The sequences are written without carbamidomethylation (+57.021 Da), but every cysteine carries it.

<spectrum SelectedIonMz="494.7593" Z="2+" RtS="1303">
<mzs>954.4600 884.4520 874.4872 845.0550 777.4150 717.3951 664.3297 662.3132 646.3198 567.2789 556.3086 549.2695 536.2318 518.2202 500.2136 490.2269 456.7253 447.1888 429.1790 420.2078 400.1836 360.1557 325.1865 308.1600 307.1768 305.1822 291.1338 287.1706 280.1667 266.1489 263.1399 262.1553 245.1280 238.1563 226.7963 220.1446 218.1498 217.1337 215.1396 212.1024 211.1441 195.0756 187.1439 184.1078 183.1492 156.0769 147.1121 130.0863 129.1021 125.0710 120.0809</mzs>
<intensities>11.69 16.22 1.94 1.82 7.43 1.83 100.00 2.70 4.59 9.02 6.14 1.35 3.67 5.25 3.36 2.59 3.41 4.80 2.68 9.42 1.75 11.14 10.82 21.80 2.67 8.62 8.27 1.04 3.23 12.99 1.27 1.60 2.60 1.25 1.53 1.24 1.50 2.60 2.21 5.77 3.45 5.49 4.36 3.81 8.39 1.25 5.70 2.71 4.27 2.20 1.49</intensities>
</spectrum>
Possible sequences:
  NPLGAELM[Oxidation]K - 0.55
Observed mass: 987.504 Da
Fragment matches: 147.1121 is y1 +K | 664.3297 is y6 | 777.4150 is y7 +L | 212.1024 is b2 +NP | 325.1865 is b3 +L | 129.1021 is y1-H2O | 130.0863 is y1-NH3 | 646.3198 is y6-H2O | 195.0756 is b2-NH3 | 307.1768 is b3-H2O | 308.1600 is b3-NH3 | 184.1078 is a2 | 183.1492 is internal-PL-CO | 211.1441 is internal-PL

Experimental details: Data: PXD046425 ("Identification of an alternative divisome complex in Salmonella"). Organism of origin: Salmonella enterica subsp. enterica serovar Typhimurium str. SL1344. Sample details: strain: SL1344; material: membrane protein pull-down; genotype: deletion of PBP3SAL; medium: LB pH 4.6; time: mid-exponential phase; extract: NP-40 solubilised membrane proteins. Protease used: trypsin. MS/MS acquired on Orbitrap Exploris 240.